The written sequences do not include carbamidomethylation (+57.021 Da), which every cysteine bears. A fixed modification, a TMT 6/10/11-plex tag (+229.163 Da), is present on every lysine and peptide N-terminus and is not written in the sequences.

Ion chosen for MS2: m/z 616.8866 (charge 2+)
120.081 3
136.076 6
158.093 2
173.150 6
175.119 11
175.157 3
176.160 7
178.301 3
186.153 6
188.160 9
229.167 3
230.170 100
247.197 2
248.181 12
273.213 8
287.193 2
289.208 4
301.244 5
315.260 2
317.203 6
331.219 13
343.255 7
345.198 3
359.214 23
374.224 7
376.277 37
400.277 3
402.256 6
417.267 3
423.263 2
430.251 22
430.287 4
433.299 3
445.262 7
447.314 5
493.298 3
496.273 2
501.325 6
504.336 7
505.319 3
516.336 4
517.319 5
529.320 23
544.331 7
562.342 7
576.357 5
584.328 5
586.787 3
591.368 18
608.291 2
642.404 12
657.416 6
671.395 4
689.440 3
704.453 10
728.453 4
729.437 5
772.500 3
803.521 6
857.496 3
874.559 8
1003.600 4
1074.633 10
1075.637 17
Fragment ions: 376.277 y1+ | 504.336 y2+ | 591.368 y3+ | 704.453 y4+ | 803.521 y5+ | 874.559 y6+ | 359.214 b1+ | 430.251 b2+ | 529.320 b3+ | 642.404 b4+ | 729.437 b5+ | 857.496 b6+ | 331.219 a1+ | 501.325 a3+ | 230.170 tag ion
Top hit: EAVLSQK (prob. 65%); alternatively EAVISQK (prob. 30%)
Precursor neutral mass: 1231.759 Da

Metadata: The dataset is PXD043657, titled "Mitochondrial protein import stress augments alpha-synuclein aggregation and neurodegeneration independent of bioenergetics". The sample was taken from Mus musculus. Sample conditions: material: spinal cord, Triton X-100 insoluble fraction; extract: 0.5% Triton X-100 insoluble fraction. The peptides come from proteins digested with trypsin. Acquired on Orbitrap Fusion Lumos.